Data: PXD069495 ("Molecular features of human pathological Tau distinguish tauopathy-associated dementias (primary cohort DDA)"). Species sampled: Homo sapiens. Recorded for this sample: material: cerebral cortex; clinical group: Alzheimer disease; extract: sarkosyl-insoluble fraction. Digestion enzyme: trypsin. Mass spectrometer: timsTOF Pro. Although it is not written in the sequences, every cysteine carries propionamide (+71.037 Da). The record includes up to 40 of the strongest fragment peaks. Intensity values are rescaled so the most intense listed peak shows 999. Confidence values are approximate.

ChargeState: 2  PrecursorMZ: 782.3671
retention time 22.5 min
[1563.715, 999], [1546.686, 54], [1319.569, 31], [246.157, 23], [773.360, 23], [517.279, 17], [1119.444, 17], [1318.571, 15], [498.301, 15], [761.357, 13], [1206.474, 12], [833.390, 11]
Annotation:
- 246.157: y(2)
- 517.279: y(4)
- 773.360: p-H2O++
- 833.390: y(7)
- 1119.444: y(9)-NH3
- 1206.474: y(10)-NH3
- 1318.571: b(11)
- 1319.569: y(11)-NH3
- 1563.715: p
Top hit: NLLSCENSDRDAR, 0.90
Monoisotopic mass: 1562.7107 Da; Error: +5.7 ppm; Intensity explained: 93%; Backbone bonds with an ion: 3 of 12